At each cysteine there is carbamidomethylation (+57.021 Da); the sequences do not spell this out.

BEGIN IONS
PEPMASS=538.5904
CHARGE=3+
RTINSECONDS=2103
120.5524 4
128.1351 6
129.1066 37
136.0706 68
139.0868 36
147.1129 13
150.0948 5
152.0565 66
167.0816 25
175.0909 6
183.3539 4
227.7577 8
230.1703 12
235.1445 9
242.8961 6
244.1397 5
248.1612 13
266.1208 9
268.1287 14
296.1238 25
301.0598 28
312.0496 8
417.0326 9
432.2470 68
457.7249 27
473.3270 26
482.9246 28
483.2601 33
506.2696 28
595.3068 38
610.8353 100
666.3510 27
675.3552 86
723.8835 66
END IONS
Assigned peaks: y1 +K 147.1129 | y2 +T 248.1612 | y4 +PS 432.2470 | y5 +Y 595.3068 | y11(2+) 610.8353 | y12(2+) +E 675.3552 | y13(2+) +P 723.8835 | y13(3+) 482.9246 | y12-18(2+) 666.3510 | b2-98 167.0816 | b3-98 296.1238 | internal SR 244.1397 | y13(3+)+i 483.2601
What it could be:
1) S[Phospho]PESRPSVVYPSTK (almost certain)
Modified residues: phosphorylation on S1 | Precursor mass error: -0.3 ppm | Matched intensity: 56% | Protein: Probable helicase with zinc finger domain (HELZ, P42694) | Position in protein: 1317-1330 | Observed mass: 1612.749 Da | Stretches of unproven order: S4-V9, P11-S12

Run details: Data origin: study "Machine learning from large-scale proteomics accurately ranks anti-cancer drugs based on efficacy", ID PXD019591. Sample origin: Homo sapiens. Digestion was done with trypsin. The instrument used was Q Exactive Plus.